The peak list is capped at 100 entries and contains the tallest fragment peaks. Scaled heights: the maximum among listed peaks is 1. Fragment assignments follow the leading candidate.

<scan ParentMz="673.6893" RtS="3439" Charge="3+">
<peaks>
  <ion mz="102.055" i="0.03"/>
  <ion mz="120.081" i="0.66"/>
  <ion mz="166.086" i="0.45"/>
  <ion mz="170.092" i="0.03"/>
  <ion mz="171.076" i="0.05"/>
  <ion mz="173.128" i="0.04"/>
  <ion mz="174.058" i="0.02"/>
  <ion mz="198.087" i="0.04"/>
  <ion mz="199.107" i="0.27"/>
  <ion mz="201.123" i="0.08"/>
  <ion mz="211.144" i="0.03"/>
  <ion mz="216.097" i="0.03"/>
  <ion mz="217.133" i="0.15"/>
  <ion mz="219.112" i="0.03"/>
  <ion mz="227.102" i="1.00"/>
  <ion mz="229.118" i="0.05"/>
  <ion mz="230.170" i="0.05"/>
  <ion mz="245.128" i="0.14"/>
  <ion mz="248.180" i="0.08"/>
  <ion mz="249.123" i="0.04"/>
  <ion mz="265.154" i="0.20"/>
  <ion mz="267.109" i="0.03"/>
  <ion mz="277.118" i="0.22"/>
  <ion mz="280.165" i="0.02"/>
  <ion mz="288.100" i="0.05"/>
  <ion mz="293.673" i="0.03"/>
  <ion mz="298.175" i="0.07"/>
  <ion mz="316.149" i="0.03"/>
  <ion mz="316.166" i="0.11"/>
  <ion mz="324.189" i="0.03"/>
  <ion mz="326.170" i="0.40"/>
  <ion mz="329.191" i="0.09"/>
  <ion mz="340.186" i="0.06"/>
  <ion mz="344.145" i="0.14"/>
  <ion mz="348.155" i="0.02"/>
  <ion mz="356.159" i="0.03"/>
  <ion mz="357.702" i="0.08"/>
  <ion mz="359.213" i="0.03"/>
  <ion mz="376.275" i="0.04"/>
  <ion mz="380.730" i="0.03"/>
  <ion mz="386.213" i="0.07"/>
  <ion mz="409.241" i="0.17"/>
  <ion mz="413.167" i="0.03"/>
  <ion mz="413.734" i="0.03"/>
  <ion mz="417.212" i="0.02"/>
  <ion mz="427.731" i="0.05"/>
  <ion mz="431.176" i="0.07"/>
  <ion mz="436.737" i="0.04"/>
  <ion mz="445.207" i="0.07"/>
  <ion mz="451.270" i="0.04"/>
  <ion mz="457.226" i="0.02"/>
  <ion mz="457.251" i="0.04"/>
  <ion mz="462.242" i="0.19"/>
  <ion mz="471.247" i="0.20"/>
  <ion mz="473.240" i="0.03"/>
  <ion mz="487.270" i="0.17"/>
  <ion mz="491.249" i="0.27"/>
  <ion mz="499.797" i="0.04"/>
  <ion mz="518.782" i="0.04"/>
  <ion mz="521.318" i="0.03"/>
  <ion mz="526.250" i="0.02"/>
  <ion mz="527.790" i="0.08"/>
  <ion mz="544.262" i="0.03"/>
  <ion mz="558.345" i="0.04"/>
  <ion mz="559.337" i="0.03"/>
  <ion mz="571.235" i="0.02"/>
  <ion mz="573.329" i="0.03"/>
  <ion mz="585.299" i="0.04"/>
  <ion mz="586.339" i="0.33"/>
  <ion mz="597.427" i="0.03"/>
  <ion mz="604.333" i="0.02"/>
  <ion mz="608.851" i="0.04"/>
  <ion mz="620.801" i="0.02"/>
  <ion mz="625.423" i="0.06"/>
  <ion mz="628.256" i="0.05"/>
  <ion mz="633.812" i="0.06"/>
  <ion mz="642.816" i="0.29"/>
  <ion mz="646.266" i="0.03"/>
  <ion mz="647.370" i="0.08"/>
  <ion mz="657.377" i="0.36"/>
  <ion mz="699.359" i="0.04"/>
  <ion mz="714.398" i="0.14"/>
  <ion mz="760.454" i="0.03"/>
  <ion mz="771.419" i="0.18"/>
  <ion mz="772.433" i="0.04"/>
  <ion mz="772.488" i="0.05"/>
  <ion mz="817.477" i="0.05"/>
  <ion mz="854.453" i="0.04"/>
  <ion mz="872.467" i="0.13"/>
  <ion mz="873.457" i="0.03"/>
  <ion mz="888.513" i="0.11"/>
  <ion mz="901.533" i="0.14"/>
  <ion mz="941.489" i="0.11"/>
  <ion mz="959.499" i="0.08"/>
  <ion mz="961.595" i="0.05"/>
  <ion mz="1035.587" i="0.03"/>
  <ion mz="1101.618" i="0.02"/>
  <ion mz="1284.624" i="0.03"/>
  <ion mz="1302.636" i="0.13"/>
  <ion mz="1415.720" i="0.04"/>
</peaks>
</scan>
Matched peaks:
immonium E	102.055
immonium F	120.081
y1	166.086
internal GGT-H2O	198.087
internal GGT	216.097
tag ion	230.170
y2	265.154
internal SLD	316.149
internal PEV	326.170
internal LPE	340.186
internal LDD	344.145
b1	359.213
internal SLDD	431.176
internal LDDL	457.226
y4-H2O	473.240
b2	487.270
y4	491.249
a3	558.345
b3	586.339
y5	604.333
b4	657.377
b5	714.398
b6	771.419
b7-H2O	854.453
b7	872.467
b8-H2O	941.489
b8	959.499
b11-H2O	1284.624
b11	1302.636
b12	1415.720
Ranking:
1. [+229.1629]-EQVAGGTSLDDLLPEVF	secure, 99%
Modified residues: a TMT 6/10/11-plex tag on the N-terminus
Chemical formula: C87[13C]4H144N19[15N]O31
Matched intensity: 44%
Taxon: Oceanidesulfovibrio marinus
Termini: one end was not made by the enzyme
Residues whose order the peaks leave open: L9-D11, P14-E15

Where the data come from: organism=Oceanidesulfovibrio marinus. The sample: run type: fraction series; strain: CS1; material: cells. Proteins were cut into peptides with trypsin. Acquired on Q Exactive Plus with HCD.